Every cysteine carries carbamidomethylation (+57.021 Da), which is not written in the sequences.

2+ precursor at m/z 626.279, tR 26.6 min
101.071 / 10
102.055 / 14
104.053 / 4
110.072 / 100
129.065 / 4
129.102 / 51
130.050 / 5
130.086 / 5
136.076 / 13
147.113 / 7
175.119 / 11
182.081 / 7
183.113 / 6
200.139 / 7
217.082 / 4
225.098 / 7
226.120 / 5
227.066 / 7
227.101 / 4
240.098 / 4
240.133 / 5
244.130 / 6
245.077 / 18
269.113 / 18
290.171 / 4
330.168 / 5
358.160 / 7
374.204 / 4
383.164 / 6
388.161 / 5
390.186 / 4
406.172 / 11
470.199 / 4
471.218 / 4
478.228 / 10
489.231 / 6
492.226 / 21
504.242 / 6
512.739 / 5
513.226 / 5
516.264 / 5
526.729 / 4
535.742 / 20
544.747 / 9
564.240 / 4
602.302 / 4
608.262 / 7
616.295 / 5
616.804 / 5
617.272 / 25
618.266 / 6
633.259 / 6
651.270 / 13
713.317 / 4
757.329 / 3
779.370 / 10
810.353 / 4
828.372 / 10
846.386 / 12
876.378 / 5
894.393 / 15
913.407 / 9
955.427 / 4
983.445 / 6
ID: [Formyl]-SELDKSSAHSY (75%) or S[Formyl]ELDKSSAHSY (10%)
Too few site-determining ions to place the modification firmly.
Protein: Peripherin (PRPH, P41219) | Residues: 460-470
Interpreted peaks for the leading candidate:
101.071 / 10 (?)
102.055 / 14 (imm. E)
104.053 / 4 (?)
110.072 / 100 (imm. H)
129.065 / 4 (?)
129.102 / 51 (?)
130.050 / 5 (?)
130.086 / 5 (?)
136.076 / 13 (imm. Y)
147.113 / 7 (?)
175.119 / 11 (?)
182.081 / 7 (y1)
183.113 / 6 (?)
200.139 / 7 (?)
217.082 / 4 (a2)
225.098 / 7 (internal-HS)
226.120 / 5 (?)
227.066 / 7 (b2-H2O)
227.101 / 4 (?)
240.098 / 4 (?)
240.133 / 5 (?)
244.130 / 6 (internal-DK)
245.077 / 18 (b2)
269.113 / 18 (y2)
290.171 / 4 (?)
330.168 / 5 (a3)
358.160 / 7 (b3)
374.204 / 4 (internal-KSSA)
383.164 / 6 (internal-SSAH)
388.161 / 5 (y3-H2O)
390.186 / 4 (y7²⁺)
406.172 / 11 (y3)
470.199 / 4 (?)
471.218 / 4 (?)
478.228 / 10 (?)
489.231 / 6 (?)
492.226 / 21 (b9²⁺)
504.242 / 6 (y9²⁺)
512.739 / 5 (?)
513.226 / 5 (?)
516.264 / 5 (?)
526.729 / 4 (b10-H2O²⁺)
535.742 / 20 (b10²⁺)
544.747 / 9 (?)
564.240 / 4 (y5)
602.302 / 4 (?)
608.262 / 7 (?)
616.295 / 5 (?)
616.804 / 5 (?)
617.272 / 25 (p-H2O²⁺)
618.266 / 6 (?)
633.259 / 6 (y6-H2O)
651.270 / 13 (y6)
713.317 / 4 (?)
757.329 / 3 (b7-H2O)
779.370 / 10 (y7)
810.353 / 4 (?)
828.372 / 10 (b8-H2O)
846.386 / 12 (b8)
876.378 / 5 (y8-H2O)
894.393 / 15 (y8)
913.407 / 9 (?)
955.427 / 4 (?)
983.445 / 6 (b9)

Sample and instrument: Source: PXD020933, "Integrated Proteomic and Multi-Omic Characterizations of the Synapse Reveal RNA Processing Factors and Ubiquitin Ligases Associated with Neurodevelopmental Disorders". The study's record names Homo sapiens and Mus musculus. The study maps the composition of the excitatory synapse by proteomics of postsynaptic density (PSD) preparations from human iPSC-derived induced neurons and third-trimester fetal human cortex. It also maps the interactors of the neurodevelopmental disorder proteins CUL3 and DDX3X by immunoprecipitation from adult mouse cortex, with IgG as control. The sample: strain: hiPSC-derived induced neurons; material: induced neurons; time: 3 weeks; extract: postsynaptic density fraction. The enzyme used for digestion was trypsin. The measurements used Q Exactive as the mass spectrometer and HCD for fragmentation.